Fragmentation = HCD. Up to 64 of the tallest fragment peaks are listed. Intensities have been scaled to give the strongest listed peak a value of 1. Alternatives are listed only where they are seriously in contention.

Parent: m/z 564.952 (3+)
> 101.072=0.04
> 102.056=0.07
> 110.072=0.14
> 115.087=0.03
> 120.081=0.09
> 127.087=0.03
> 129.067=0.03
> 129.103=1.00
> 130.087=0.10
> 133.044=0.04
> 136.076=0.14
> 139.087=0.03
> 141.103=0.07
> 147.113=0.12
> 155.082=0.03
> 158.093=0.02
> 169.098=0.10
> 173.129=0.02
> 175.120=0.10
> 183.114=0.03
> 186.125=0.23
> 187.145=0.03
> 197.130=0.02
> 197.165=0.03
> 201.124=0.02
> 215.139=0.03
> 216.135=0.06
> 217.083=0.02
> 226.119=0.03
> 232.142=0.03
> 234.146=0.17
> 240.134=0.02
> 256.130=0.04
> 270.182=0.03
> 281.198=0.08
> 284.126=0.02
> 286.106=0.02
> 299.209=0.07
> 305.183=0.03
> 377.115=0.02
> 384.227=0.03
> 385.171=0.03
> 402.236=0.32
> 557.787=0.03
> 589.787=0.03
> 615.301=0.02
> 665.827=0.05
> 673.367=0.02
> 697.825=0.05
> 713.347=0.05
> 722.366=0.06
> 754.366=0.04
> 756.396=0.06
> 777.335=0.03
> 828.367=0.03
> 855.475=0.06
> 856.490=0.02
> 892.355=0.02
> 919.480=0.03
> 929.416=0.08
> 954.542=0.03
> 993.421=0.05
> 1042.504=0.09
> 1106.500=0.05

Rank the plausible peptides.
GKLTDC[+57.0215]VVM[+15.9949]RDPASK - 99%

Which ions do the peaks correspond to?
129.103 -> y1-H2O, 402.236 -> y4, 186.125 -> b2, 234.146 -> y2, 147.113 -> y1, 169.098 -> b2-NH3, 130.087 -> y1-NH3, 281.198 -> b3-H2O, 141.103 -> b3-H2O^2, 299.209 -> b3, 855.475 -> y8-CH4SO, 722.366 -> y13-CH4SO^2, 216.135 -> y2-H2O, 665.827 -> y12-CH4SO^2, 697.825 -> y12^2, 256.130 -> int PAS, 754.366 -> y13^2, 133.044 -> imm(C(cam)), 384.227 -> y4-H2O, 589.787 -> y10^2, 305.183 -> y3, 557.787 -> y10-CH4SO^2, 954.542 -> y9-CH4SO, 284.126 -> int DPA, 673.367 -> y6, 377.115 -> int TDC[+57.0215]

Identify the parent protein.
Heterogeneous nuclear ribonucleoproteins A2/B1 (HNRNPA2B1, P22626), residues 45 to 59.

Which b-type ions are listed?
b2 and b3.

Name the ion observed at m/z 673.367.
What appears at m/z 673.367 is y6, namely the last 6 residues (RDPASK), charge 1+.

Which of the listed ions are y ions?
y1, y2, y3, y4, y6, y10, y12 and y13.